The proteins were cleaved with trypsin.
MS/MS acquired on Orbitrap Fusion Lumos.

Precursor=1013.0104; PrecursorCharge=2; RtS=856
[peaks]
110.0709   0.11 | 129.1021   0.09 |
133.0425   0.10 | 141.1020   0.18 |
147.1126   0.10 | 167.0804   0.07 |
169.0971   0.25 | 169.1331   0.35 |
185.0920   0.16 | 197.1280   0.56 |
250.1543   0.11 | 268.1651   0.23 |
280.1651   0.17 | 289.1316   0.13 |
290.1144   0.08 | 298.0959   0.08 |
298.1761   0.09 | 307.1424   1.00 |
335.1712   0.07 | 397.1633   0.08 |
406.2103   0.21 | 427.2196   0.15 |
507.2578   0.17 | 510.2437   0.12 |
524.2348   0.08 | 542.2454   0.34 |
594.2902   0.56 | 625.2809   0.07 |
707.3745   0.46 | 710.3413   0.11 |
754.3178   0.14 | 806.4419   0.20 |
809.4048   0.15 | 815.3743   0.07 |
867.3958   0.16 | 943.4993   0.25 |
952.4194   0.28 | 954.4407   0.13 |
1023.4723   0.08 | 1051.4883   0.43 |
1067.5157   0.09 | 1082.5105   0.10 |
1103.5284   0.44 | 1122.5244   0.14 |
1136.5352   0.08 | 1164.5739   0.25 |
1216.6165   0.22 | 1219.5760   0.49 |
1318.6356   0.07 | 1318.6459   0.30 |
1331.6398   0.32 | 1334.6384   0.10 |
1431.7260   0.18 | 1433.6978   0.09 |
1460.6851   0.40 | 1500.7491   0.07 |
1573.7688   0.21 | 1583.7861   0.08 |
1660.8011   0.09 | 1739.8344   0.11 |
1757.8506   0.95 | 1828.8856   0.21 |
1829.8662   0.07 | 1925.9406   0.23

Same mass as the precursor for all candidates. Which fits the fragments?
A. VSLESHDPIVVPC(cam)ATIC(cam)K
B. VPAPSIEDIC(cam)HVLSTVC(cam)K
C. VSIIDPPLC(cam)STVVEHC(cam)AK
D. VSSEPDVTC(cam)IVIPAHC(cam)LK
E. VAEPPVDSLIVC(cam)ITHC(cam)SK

Selected: B, VPAPSIEDIC(cam)HVLSTVC(cam)K.

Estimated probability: 0.99
Assignments:
147.1126 → y1+
307.1424 → y2+
406.2103 → y3+
507.2578 → y4+
594.2902 → y5+
707.3745 → y6+
806.4419 → y7+
943.4993 → y8+
1103.5284 → y9+
1216.6165 → y10+
1331.6398 → y11+
1460.6851 → y12+
1573.7688 → y13+
1660.8011 → y14+
1757.8506 → y15+
1828.8856 → y16+
1925.9406 → y17+
197.1280 → b2+
268.1651 → b3+
809.4048 → b8+
1082.5105 → b10+
1219.5760 → b11+
1318.6459 → b12+
1431.7260 → b13+
129.1021 → y1-H2O+
289.1316 → y2-H2O+
290.1144 → y2-NH3+
1739.8344 → y15-H2O+
250.1543 → b3-H2O+
1500.7491 → b14-H2O+
169.1331 → a2+
141.1020 → int. PA-CO
167.0804 → int. PS-H2O
169.0971 → int. PA
185.0920 → int. PS
280.1651 → int. PSI-H2O
298.0959 → int. C(cam)H
298.1761 → int. PSI
397.1633 → int. C(cam)HV
427.2196 → int. PSIE
542.2454 → int. PSIED
110.0709 → immonium H
133.0425 → immonium C(cam)